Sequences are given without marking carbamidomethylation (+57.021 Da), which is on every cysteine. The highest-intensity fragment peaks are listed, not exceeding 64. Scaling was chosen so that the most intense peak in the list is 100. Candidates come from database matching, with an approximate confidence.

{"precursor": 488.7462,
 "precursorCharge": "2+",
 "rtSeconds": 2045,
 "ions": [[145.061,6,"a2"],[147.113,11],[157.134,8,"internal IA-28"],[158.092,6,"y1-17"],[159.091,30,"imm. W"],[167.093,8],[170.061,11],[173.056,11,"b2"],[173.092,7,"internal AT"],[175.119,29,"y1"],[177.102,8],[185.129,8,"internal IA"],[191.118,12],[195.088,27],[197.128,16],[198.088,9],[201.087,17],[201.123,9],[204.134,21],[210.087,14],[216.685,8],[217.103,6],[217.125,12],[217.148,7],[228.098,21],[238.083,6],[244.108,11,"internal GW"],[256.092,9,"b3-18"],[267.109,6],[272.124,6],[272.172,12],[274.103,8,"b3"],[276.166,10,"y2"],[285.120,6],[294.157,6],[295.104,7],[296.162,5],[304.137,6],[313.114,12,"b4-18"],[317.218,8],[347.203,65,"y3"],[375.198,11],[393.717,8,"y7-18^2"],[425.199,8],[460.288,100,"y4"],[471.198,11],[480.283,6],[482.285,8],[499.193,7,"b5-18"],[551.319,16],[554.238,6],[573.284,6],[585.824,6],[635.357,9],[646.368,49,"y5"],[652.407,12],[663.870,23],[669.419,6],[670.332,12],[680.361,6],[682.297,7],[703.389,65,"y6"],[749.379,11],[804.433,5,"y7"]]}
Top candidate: DGTGWIATR
Confidence: secure, 99%
Alternative assignments: none found
PTMs: none
Molecular formula: C42H65N13O14
Calculated monoisotopic mass: 975.4774 Da
Precursor mass error: +0.5 ppm
Bond coverage: 7 of 8
Protein match: Immunoglobulin superfamily member 1 (IGSF1, A0AAA9SNC4)
Protein's organism: Bos taurus
Precursor neutral mass: 975.478 Da

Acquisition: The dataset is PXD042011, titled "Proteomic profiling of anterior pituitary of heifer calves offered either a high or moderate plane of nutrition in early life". Organism: Bos taurus. The sample: material: anterior pituitary; time: 21 weeks of age. Proteolysis was carried out with trypsin. Tandem mass spectra were obtained on Q Exactive HF by means of HCD fragmentation.